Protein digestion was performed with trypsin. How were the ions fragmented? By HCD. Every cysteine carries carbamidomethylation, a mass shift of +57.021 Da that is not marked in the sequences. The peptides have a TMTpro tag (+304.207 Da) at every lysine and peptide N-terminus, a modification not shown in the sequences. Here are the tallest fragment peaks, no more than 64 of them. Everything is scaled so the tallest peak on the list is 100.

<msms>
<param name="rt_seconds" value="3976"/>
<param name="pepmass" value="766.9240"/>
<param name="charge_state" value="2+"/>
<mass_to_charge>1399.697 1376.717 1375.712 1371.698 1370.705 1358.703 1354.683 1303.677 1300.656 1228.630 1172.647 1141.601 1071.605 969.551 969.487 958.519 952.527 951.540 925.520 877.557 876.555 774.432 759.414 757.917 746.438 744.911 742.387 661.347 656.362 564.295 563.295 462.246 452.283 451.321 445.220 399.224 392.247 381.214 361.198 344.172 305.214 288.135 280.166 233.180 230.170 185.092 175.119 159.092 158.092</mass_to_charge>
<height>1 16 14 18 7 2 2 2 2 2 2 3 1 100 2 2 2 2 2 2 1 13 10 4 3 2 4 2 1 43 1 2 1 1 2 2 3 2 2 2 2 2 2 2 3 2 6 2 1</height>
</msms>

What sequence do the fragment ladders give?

Neutral precursor mass: 1531.833 Da, from m/z 766.9240 at charge 2+.

From a start of water plus a proton (19.018), the y ions read from the C-terminal end:
y1 175.119: +156.101 = R
y2 361.198: +186.079 = W
y3 462.246: +101.048 = T
y? 759.414: +297.168 = residues not identified by this step
y? 969.551: +210.137 = possibly L/I + P
y? 1141.601: +172.050 = possibly D + G
Going from the last y ion to the whole peptide (MH+): 391.24 = S with the terminal +304.21

The b series goes from the N-terminus, and its starting value is a proton (1.007):
b1 392.247: +391.240 = S with the terminal +304.21
b3 564.295: +172.048 = possibly D + G
b4 661.347: +97.052 = P
b5 774.432: +113.085 = L/I
b7 958.519: +184.087 = possibly P + S
b8 1071.605: +113.086 = L/I
b9 1172.647: +101.042 = T
MH+ - H2O - last b ion: 342.18 = possibly R + W

What the steps support is S<172.048>PL<184.087>LTWR; they leave the rest open. Read L as L or I.

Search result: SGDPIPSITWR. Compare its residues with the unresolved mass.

172.048 = GD (calculated 172.048)
184.087 = PS (calculated 184.085)
Whole peptide: calculated 1531.832 Da, measured 1531.833.

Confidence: very strong, 99%
Interpreted peaks: 158.092: y1-NH3, 159.092: Imm-W, 175.119: y1, 185.092: int. PS, 288.135: int. TW, 305.214: tag ion, 344.172: y2-NH3, 361.198: y2, 392.247: b1, 399.224: int. PSIT, 445.220: y3-NH3, 462.246: y3, 564.295: b3, 661.347: b4, 742.387: y6-NH3, 746.438: a5, 757.917: precursor-H2O++, 759.414: y6, 774.432: b5, 951.540: y8-H2O, 952.527: y8-NH3, 958.519: b7, 969.551: y8, 1071.605: b8, 1141.601: y10, 1172.647: b9